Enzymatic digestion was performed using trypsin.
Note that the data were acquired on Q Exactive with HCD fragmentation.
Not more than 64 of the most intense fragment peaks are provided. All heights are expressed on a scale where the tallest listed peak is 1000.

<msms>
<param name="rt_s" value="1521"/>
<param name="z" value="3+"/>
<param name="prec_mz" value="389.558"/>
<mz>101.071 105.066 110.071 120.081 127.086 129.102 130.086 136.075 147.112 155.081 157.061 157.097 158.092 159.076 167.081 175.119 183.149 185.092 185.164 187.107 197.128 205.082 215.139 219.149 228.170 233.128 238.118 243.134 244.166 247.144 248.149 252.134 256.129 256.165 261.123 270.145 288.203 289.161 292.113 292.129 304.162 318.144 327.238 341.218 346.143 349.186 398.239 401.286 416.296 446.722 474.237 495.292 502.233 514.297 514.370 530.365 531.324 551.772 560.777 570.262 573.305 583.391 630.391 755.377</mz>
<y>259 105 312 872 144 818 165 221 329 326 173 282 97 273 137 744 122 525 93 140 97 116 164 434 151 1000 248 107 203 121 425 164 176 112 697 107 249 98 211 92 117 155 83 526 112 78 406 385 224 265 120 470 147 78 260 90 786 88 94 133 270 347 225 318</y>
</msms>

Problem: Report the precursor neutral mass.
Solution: First m/z − 1.00728, then × 3: 1165.652 Da.

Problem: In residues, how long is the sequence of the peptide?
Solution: 11 residues long.

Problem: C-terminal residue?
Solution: Lysine (K)

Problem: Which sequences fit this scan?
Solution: {"VKVMDVPGPPK": "high"}

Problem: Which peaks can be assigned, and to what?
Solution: {"147.112": "y1+", "244.166": "y2+", "341.218": "y3+", "398.239": "y4+", "495.292": "y5+", "248.149": "y5++", "228.170": "b2+", "327.238": "b3+", "573.305": "b5+", "129.102": "y1-H2O+", "130.086": "y1-NH3+"}

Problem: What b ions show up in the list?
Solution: b2, b3 and b5.

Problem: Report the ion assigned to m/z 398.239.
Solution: At m/z 398.239: y4+, corresponding to the last 4 residues (GPPK), charge 1+.

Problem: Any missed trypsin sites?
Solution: The enzyme failed to cut after K2, giving a count of 1.

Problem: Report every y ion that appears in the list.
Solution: y1, y2, y3, y4 and y5.